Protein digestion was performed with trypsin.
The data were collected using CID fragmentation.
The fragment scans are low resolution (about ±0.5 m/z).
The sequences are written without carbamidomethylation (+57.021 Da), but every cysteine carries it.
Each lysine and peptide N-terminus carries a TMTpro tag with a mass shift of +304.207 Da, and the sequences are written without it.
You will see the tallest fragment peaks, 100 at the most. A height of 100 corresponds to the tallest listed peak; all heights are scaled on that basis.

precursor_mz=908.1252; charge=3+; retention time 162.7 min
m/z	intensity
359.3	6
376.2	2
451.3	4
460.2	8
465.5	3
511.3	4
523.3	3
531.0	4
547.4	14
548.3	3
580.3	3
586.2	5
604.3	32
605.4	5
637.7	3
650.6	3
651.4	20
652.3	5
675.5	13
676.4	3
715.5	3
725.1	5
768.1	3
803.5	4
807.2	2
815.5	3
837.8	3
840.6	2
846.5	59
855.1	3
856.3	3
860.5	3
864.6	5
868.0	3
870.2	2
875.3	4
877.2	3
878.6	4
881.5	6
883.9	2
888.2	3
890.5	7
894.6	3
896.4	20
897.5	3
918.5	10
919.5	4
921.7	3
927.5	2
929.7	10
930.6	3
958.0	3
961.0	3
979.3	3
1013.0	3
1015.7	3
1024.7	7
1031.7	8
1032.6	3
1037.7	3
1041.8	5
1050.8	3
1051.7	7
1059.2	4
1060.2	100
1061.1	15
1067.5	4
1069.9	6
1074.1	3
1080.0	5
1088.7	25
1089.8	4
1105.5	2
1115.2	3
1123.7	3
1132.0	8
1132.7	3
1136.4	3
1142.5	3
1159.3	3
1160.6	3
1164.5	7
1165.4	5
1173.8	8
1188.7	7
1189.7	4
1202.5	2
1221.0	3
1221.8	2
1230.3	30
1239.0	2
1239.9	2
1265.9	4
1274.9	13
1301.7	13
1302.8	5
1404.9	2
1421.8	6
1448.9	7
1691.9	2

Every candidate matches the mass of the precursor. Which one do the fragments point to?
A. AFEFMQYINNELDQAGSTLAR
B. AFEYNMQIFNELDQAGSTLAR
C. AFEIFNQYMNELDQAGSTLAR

Result: B, AFEYNMQIFNELDQAGSTLAR.

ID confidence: very strong
Explained peaks:
b15^2: 1060.2
b11^2: 846.5
y6: 604.3
b19-H2O^2: 1230.3
b16^2: 1088.7
b8^2: 651.4
y5: 547.4
b8: 1301.7
y7: 675.5
b20^2 or y12: 1274.9
y9: 918.5
b5: 929.7
y10: 1031.7
b17^2: 1132.0
b9: 1448.9
b7: 1188.7
y13: 1421.8
y3: 359.3
y6 iso1: 605.4
b8 iso1: 1302.8
y8: 803.5
b7 iso1: 1189.7
y9 iso1: 919.5
b4: 815.5
y14^2: 768.1
b5 iso1: 930.6
b2: 523.3
y7 iso1: 676.4
y10 iso1: 1032.6
y5 iso1: 548.3
b11: 1691.9
b1: 376.2